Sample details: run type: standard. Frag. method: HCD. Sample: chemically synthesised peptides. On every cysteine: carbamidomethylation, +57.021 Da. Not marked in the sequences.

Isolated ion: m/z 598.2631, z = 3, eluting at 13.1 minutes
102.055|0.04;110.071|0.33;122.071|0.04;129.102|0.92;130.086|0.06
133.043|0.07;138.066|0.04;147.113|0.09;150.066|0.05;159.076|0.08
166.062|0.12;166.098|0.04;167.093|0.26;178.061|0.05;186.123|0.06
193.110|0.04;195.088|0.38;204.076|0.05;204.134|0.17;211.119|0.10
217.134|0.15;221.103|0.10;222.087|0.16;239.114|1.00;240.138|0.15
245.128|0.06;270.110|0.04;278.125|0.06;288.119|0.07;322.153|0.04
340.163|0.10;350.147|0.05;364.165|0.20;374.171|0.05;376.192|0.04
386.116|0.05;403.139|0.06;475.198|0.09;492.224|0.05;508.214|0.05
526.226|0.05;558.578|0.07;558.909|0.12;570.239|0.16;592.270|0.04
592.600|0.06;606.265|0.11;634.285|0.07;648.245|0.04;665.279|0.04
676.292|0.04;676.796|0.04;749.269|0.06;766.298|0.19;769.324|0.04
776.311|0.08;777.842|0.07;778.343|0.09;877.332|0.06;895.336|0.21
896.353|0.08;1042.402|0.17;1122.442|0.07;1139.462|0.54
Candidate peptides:
  THTGEKPFECNQCGK (very strong, 99%)
Chemical formula: C73H113N23O26S2
Monoisotopic mass: 1791.7669 Da
Intensity explained: 74%
Measured neutral mass: 1791.767 Da
Stretches of unproven order: T1-H2, G4-E5
Assignments: 147.113 -> y1+; 204.134 -> y2+; 364.165 -> y3+; 492.224 -> y4+; 606.265 -> y5+; 766.298 -> y6+; 895.336 -> y7+; 1042.402 -> y8+; 1139.462 -> y9+; 570.239 -> y9++; 634.285 -> y10++; 777.842 -> y13++; 239.114 -> b2+; 340.163 -> b3+; 526.226 -> b5+; 376.192 -> b7++; 129.102 -> y1-H2O+; 130.086 -> y1-NH3+; 186.123 -> y2-H2O+; 475.198 -> y4-NH3+; 749.269 -> y6-NH3+; 877.332 -> y7-H2O+; 1122.442 -> y9-NH3+; 769.324 -> y13-NH3++; 221.103 -> b2-H2O+; 322.153 -> b3-H2O+; 508.214 -> b5-H2O+; 211.119 -> a2+; 159.076 -> internal TG; 217.134 -> internal PF-CO; 245.128 -> internal PF; 270.110 -> internal TGE-H2O; 288.119 -> internal TGE; 374.171 -> internal PFE; 403.139 -> internal CNQ; 648.245 -> internal PFECN; 102.055 -> Imm-E; 110.071 -> Imm-H; 133.043 -> Imm-C(cam); 778.343 -> y13++ isotope